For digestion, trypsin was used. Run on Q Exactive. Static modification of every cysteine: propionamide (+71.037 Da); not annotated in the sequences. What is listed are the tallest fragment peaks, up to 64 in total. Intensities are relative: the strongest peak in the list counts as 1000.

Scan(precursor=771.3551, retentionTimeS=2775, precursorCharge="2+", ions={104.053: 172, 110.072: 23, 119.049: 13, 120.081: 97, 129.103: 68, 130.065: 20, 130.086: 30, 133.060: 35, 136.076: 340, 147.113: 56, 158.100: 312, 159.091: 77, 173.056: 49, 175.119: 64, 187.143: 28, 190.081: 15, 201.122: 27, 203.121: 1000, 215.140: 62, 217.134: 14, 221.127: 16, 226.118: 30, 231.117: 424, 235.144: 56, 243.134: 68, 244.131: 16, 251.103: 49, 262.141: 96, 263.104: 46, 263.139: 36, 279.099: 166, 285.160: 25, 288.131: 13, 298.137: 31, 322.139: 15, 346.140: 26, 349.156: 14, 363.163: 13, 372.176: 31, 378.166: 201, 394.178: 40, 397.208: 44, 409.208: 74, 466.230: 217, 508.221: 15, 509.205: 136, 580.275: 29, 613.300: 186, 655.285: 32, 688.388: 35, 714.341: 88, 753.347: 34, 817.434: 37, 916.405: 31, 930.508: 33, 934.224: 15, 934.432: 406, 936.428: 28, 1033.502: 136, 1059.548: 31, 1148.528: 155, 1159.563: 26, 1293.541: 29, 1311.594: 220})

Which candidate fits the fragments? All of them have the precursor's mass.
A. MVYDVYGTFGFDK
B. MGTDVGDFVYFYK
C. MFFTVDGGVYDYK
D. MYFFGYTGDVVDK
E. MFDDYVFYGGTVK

A, sequence MVYDVYGTFGFDK. For the b and y ions, the match counts are 13 for A, 1 for B, 2 for C, 2 for D and 1 for E.

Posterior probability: 0.99
Annotation: 104.05: imm M, 120.08: imm F, 129.10: y1-H2O, 130.09: y1-NH3, 136.08: imm Y, 147.11: y1, 203.12: a2, 231.12: b2, 235.14: internal-VY-CO, 244.13: y2-H2O, 251.10: internal-YD-CO, 262.14: y2, 263.10: internal-FD, 263.14: internal-VY, 279.10: internal-YD, 322.14: internal-YGT, 378.17: internal-VYD, 394.18: b3, 409.21: y3, 466.23: y4, 509.21: b4, 613.30: y5, 714.34: y6, 934.43: y8, 1033.50: y9, 1148.53: y10, 1311.59: y11